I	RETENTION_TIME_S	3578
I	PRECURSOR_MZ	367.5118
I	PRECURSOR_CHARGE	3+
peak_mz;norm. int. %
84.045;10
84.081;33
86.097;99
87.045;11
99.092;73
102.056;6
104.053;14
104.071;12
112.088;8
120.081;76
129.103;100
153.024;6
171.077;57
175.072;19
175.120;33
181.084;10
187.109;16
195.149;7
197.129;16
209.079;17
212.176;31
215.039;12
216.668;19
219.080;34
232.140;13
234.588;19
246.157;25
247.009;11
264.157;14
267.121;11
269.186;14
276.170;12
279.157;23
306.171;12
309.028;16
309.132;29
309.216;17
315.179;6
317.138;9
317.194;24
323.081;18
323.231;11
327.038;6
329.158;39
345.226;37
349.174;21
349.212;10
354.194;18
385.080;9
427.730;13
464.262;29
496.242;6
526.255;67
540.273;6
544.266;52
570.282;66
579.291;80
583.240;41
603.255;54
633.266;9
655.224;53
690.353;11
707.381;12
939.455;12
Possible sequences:
1. DMFKDFAAR [99%]
Modified residues: none | Formula: C49H73N13O14S | Calculated monoisotopic mass: 1099.5121 Da | Mass error: +1.4 ppm | Share of listed intensity explained: 25% | Bond coverage: 7 of 8 | Organism: Homo sapiens | Stretches of unproven order: D1-M2
Identified fragments:
175.120	y1+
246.157	y2+
317.194	y3+
464.262	y4+
579.291	y5+
707.381	y6+
354.194	y6++
427.730	y7++
690.353	y6-NH3+
219.080	a2+
84.081	K-NH3 immonium
104.053	M immonium
112.088	R-NH3 immonium
120.081	F immonium

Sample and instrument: This one is from Homo sapiens. Sample details: extract: MHC class I immunoprecipitated peptides. The peptides went into the measurement without being digested by a protease. The measurements were made on orbitrap.